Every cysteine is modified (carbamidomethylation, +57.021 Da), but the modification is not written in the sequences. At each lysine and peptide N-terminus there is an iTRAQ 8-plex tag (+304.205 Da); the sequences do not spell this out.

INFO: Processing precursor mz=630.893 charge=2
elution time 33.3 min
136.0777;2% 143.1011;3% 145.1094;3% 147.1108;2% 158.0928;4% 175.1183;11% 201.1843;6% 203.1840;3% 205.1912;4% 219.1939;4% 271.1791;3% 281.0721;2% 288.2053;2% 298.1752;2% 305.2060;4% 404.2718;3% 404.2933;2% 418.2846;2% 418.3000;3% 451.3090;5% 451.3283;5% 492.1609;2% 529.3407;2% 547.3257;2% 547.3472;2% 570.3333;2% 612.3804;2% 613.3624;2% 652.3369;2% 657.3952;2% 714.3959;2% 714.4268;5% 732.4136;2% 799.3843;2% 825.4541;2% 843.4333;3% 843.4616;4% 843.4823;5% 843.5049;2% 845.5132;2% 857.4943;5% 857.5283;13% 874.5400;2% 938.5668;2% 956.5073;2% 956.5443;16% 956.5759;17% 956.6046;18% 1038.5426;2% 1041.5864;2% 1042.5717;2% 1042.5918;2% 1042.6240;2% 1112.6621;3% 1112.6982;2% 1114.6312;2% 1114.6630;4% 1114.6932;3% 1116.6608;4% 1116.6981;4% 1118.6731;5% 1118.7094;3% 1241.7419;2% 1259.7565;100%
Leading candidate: LSLQQVIR
Reliability: toss-up, 55%
Also possible: VGATLQVLR - long shot, 5%; other - toss-up, 40%
More than one peptide fits the precursor and some of the fragments.
Neutral mass: 1259.771 Da
Ions assigned, assuming the first: 158.09: y(1)-NH3 | 175.12: y(1) | 271.18: y(2)-NH3 | 288.21: y(2) | 418.30: b(1) | 843.50: y(7) | 857.49: b(5)-NH3 | 874.54: b(5) | 956.58: b(6)-NH3

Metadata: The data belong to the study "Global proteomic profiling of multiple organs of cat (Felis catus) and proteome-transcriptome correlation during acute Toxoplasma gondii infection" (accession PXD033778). The sample was obtained from Felis catus. The sample: time: 7 days post-infection. Digest: trypsin. Mass spectrometer used: TripleTOF 5600.